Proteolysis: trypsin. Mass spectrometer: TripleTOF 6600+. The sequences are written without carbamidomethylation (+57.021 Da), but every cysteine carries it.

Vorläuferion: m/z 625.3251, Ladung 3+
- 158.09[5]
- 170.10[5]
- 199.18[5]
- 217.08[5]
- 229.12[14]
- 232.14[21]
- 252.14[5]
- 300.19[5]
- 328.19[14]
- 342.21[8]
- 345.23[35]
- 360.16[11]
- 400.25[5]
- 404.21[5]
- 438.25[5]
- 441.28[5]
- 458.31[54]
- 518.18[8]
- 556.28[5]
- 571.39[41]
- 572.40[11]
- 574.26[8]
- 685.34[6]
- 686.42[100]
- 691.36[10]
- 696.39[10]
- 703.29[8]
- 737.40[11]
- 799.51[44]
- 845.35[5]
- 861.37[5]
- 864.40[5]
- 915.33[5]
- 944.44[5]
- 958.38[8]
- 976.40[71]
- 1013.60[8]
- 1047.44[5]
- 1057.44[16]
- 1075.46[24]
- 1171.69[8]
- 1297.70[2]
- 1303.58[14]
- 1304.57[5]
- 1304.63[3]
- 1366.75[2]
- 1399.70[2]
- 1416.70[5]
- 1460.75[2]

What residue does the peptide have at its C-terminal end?
Arginine, written R.

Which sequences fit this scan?
VDLMDEGTDVIDILLGR (confident)

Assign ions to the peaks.
| m/z | ion |
|---|---|
| 217.08 | int TD |
| 232.14 | y2+ |
| 300.19 | a3+ |
| 328.19 | b3+ |
| 345.23 | y3+ |
| 400.25 | y7++ |
| 441.28 | y4-NH3+ |
| 458.31 | y4+ |
| 571.39 | y5+ |
| 574.26 | b5+ |
| 686.42 | y6+ |
| 799.51 | y7+ |
| 861.37 | b8+ |
| 958.38 | b9-H2O+ |
| 976.40 | b9+ |
| 1013.60 | y9+ |
| 1057.44 | b10-H2O+ |
| 1075.46 | b10+ |
| 1171.69 | y11+ |
| 1303.58 | b12+ |

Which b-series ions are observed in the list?
b3, b5, b8, b9, b10 and b12.

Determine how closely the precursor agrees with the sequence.
Compared with the calculated m/z (625.3240), the error amounts to +1.7 ppm.

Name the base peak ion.
The peak at m/z 686.42 is the ion y6+, which here means the last 6 residues (DILLGR), charge 1+.